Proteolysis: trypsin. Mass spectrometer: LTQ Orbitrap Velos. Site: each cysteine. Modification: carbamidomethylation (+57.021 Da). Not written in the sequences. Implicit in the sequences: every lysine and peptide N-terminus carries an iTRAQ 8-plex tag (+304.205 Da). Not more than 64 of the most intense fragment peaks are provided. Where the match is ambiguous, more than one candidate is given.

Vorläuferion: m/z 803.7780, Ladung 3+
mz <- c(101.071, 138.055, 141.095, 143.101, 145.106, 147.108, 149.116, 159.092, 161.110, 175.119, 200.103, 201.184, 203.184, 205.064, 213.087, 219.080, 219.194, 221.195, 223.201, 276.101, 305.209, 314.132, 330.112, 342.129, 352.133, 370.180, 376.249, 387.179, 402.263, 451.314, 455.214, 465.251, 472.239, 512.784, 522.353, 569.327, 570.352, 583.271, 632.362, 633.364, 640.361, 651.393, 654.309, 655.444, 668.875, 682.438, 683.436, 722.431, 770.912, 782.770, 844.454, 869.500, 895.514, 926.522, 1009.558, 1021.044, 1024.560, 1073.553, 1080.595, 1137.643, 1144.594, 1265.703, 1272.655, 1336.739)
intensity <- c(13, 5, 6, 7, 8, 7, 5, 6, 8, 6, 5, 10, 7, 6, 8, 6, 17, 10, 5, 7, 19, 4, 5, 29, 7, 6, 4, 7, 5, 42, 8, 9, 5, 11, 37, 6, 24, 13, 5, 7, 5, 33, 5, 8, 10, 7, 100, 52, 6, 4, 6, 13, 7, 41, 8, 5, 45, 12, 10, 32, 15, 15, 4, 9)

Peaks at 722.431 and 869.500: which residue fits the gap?
Between the peaks lies a gap of 147.069, matching phenylalanine (F), for which the residue mass is 147.068.

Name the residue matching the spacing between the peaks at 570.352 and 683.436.
Subtraction gives 113.084, which matches the residue mass of leucine or isoleucine (L/I) (113.084).

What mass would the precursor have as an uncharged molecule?
First m/z − 1.00728, then × 3: 2408.312 Da.

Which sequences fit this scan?
PPAIPDEIQAM[Oxidation]GFAEAK (prob. 0.90)

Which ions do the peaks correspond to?
* 101.071 = immonium Q
* 200.103 = int. QA
* 205.064 = int. M[Oxidation]G
* 213.087 = int. PD
* 219.080 = int. AM[Oxidation]
* 276.101 = int. AM[Oxidation]G
* 305.209 = tag ion
* 342.129 = int. PDE
* 352.133 = int. M[Oxidation]GF
* 402.263 = b(1)
* 451.314 = y(1)
* 455.214 = int. IPDE
* 522.353 = y(2)
* 570.352 = b(3)
* 583.271 = int. PDEIQ
* 651.393 = y(3)
* 654.309 = int. PDEIQA
* 655.444 = a(4)
* 683.436 = b(4)
* 722.431 = y(4)
* 869.500 = y(5)
* 895.514 = b(6)
* 926.522 = y(6)
* 1009.558 = y(7)-CH4SO
* 1024.560 = b(7)
* 1073.553 = y(7)
* 1080.595 = y(8)-CH4SO
* 1137.643 = b(8)
* 1144.594 = y(8)
* 1265.703 = b(9)
* 1272.655 = y(9)
* 1336.739 = b(10)

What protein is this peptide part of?
Enoyl reductase (ER) domain-containing protein (PHATRDRAFT_30246, B7GA85), residues 2 to 18.

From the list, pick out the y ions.
y1, y2, y3, y4, y5, y6, y7, y8 and y9.

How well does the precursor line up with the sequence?
The calculated m/z is 803.7696, so the error is +10.4 ppm.

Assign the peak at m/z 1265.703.
That's b(9) at m/z 1265.703, in other words the first 9 residues (PPAIPDEIQ), charge 1+.